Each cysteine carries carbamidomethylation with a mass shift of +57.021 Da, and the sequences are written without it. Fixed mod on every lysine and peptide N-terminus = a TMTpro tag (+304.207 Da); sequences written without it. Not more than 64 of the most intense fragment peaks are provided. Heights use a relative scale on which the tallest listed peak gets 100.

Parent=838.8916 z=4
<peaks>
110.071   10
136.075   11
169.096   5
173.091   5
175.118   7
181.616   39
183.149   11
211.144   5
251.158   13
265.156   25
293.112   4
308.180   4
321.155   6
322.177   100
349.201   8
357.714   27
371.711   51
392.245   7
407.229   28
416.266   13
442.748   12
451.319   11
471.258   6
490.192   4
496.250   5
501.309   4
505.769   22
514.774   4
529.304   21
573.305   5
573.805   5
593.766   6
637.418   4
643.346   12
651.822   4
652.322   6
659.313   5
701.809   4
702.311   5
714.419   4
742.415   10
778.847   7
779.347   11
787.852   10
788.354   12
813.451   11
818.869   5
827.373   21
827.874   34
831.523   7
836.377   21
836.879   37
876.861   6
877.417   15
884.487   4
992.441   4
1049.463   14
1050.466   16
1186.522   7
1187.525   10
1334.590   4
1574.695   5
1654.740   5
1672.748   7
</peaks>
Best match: SHNVAAGS[Phospho]YEAPLPPGSFHGDFAYGTYR
Posterior probability: 80%
Other possibilities: SHNVAAGSY[Phospho]EAPLPPGSFHGDFAYGTYR (prob. 20%)
Source protein: Protein transport protein Sec16A (SEC16A, O15027); Observed mass: 3351.537 Da
Fragment ions (best match): 322.177 -> b3(2+), 371.711 -> b4(2+), 836.879 -> y15(2+) M+1, 827.874 -> y15-H2O(2+) M+1, 407.229 -> b5(2+), 265.156 -> b2(2+), 505.769 -> b8-H3PO4(2+), 827.373 -> y15-H2O(2+), 529.304 -> b2, 836.377 -> y15(2+), 1050.466 -> y9 M+1, 877.417 -> y7, 1049.463 -> y9, 442.748 -> b6(2+), 788.354 -> y14(2+) M+1, 643.346 -> b3, 813.451 -> b5, 779.347 -> y14-H2O(2+) M+1, 183.149 -> internal PL-CO, 136.075 -> Y immonium, 110.071 -> H immonium, 742.415 -> b4, 787.852 -> y14(2+), 392.245 -> b1, 175.118 -> y1, 778.847 -> y14-H2O(2+), 1186.522 -> y10, 652.322 -> b10-H3PO4(2+) M+1, 471.258 -> b7(2+), 593.766 -> y10(2+), 321.155 -> y2-NH3, 659.313 -> y5, 211.144 -> internal PL, 702.311 -> y12-H2O(2+) M+1, 496.250 -> y4, 169.096 -> internal AP, 1574.695 -> y14, 701.809 -> y12-H2O(2+), 651.822 -> b10-H3PO4(2+), 884.487 -> b6, 501.309 -> a2, 293.112 -> internal YE, 992.441 -> y8, 714.419 -> a4

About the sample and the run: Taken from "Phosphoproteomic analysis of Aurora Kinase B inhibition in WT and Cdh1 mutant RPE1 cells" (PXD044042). Origin (species): Homo sapiens. Recorded for this sample: strain: RPE1; material: cells; tmt mix: wild type and Cdh1 mutant, barasertib and untreated. Digestion enzyme: trypsin. How were the spectra acquired? On Orbitrap Eclipse, using HCD.